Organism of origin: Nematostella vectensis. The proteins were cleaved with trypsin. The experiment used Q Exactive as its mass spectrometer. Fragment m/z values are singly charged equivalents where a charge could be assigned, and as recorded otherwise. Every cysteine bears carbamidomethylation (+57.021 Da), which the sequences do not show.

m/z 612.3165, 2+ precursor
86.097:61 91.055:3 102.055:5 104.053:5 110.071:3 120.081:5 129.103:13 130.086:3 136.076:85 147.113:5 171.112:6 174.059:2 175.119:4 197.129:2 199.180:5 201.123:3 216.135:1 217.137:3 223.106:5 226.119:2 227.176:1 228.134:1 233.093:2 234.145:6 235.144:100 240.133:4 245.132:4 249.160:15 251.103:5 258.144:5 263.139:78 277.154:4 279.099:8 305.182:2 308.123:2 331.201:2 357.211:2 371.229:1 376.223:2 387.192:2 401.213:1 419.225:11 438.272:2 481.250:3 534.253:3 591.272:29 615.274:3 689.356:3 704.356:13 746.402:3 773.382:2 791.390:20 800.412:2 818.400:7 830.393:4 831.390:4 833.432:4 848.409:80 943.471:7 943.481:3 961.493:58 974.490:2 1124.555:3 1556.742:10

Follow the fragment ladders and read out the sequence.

Precursor at m/z 612.3165 and 2+, hence neutral mass 1222.618 Da.

y fragments, read from the C-terminus, starting with one water and one proton (19.018):
y1 147.113: +128.095 = K
y2 234.145: +87.032 = S
y3 305.182: +71.037 = A
y4 419.225: +114.043 = N
y5 534.253: +115.028 = D
y6 591.272: +57.019 = G
y7 704.356: +113.084 = L/I
y8 791.390: +87.034 = S
y9 848.409: +57.019 = G
y10 961.493: +113.084 = L/I
y11 1124.555: +163.062 = Y
Taking the last y ion from MH+ leaves 99.07 = V

b-ion ladder, read starting at the N-terminus, from a single proton (1.007):
b2 263.139: +262.132 = a gap, perhaps V + Y
b3 376.223: +113.084 = L/I

The peptide that matches is VYIGSLGDNASK, with a calculated mass of 1222.619 Da. Note that the steps do not separate L from I.

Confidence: 0.99
Peaks accounted for:
| m/z | ion |
|---|---|
| 235.144 | a2 |
| 136.076 | imm Y |
| 848.409 | y9 |
| 263.139 | b2 |
| 86.097 | imm L/I |
| 961.493 | y10 |
| 591.272 | y6 |
| 791.390 | y8 |
| 249.160 | internal-YI-28 |
| 704.356 | y7 |
| 129.103 | y1-18 |
| 419.225 | y4 |
| 171.112 | internal-IG |
| 234.145 | y2 |
| 147.113 | y1 |
| 258.144 | internal-IGS |
| 277.154 | internal-YI |
| 240.133 | internal-IGS-18 |
| 831.390 | y9-17 |
| 830.393 | y9-18 |
| 1124.555 | y11 |
| 130.086 | y1-17 |
| 534.253 | y5 |
| 201.123 | internal-SL |
| 481.250 | y10^2+ |
| 943.481 | y10-18 |
| 773.382 | y8-18 |
| 376.223 | b3 |
| 305.182 | y3 |
| 387.192 | y8-18^2+ |
| 371.229 | internal-IGSL |
| 216.135 | y2-18 |
| 401.213 | y4-18 |